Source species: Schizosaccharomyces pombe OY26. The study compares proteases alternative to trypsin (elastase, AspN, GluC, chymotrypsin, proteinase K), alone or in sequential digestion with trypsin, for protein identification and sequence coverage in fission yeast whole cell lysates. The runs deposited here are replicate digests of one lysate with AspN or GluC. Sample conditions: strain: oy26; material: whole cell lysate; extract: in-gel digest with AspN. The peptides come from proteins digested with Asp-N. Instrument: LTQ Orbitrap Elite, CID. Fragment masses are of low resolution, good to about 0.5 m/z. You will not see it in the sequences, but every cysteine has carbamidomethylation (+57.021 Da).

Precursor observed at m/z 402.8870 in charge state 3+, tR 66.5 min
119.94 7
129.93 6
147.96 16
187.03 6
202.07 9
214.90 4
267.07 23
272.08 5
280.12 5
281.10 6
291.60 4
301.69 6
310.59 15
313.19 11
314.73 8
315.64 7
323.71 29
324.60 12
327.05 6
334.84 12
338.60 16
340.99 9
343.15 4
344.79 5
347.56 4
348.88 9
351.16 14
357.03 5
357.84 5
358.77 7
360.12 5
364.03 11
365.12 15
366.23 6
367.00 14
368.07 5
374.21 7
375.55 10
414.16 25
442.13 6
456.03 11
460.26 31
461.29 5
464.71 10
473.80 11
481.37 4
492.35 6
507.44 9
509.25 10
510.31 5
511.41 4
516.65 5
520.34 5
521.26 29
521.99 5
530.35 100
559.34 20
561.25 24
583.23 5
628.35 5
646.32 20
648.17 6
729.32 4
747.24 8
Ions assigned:
| m/z | ion |
|---|---|
| 147.96 | y1 |
| 460.26 | y4 |
| 559.34 | y5 |
| 280.12 | y5 2+ |
| 646.32 | y6 |
| 323.71 | y6 2+ |
| 272.08 | b2 |
| 343.15 | b3 |
| 414.16 | b4 |
| 561.25 | b5 |
| 281.10 | b5 2+ |
| 747.24 | b7 |
| 374.21 | b7 2+ |
| 473.80 | b9 2+ |
| 530.35 | b10 2+ |
| 628.35 | y6-H2O |
| 729.32 | b7-H2O |
| 464.71 | b9-H2O 2+ |
| 521.26 | b10-H2O 2+ |
| 461.29 | y4 isotope |
What it could be:
1. DRAAFSVKALE	confident
Chemical formula: C53H87N15O17
Calculated mass: 1205.6404 Da
Precursor mass error: -1.0 ppm
Protein: Probable coatomer subunit gamma (sec21, P87140)
Organism: Schizosaccharomyces pombe
Measured neutral mass: 1205.639 Da
Stretches of unproven order: D1-R2, K8-A9